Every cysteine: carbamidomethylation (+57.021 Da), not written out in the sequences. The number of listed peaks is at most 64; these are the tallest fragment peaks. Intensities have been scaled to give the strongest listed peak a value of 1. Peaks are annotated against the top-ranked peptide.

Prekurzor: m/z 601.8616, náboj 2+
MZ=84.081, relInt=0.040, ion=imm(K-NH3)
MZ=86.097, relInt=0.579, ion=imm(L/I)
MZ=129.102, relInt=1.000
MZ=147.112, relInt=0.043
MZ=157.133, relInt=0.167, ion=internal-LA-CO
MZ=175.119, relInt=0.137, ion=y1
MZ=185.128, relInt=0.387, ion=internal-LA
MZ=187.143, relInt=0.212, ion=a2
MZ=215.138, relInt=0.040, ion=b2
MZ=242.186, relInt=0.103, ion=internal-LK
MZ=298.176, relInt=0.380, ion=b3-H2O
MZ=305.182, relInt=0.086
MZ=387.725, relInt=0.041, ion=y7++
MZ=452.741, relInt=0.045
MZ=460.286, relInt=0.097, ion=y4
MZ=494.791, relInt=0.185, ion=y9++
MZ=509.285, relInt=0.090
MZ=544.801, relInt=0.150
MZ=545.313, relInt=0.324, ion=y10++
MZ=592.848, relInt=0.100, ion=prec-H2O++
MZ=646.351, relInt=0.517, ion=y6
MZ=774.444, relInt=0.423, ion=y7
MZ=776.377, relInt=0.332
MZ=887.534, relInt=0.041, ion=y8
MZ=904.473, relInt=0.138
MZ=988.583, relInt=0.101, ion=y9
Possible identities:
* LTTLKADTLAR - highly likely, 90%
Modified residues: none | Monoisotopic mass: 1201.7030 Da | Matched intensity: 67% | Cleavages seen: 7 of 10 | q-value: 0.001 | Source protein: Dual-action ribosomal maturation protein DarP (darP, Q88PA9) | Position in protein: 32-42 | Protein's organism: Pseudomonas putida | Observed mass: 1201.709 Da

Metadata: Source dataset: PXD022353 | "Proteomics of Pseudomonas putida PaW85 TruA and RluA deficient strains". The analysed material came from Pseudomonas putida KT2440. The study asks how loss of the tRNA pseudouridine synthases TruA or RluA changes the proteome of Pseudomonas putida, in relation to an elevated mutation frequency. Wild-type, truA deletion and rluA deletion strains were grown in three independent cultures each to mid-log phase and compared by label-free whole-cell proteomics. Experimental condition: strain: PaW85 (KT2440 isogenic); material: whole cells; genotype: rluA deletion; medium: M9 glucose + casamino acids; time: mid-log phase. Protease: trypsin. Data acquired on LTQ Orbitrap XL.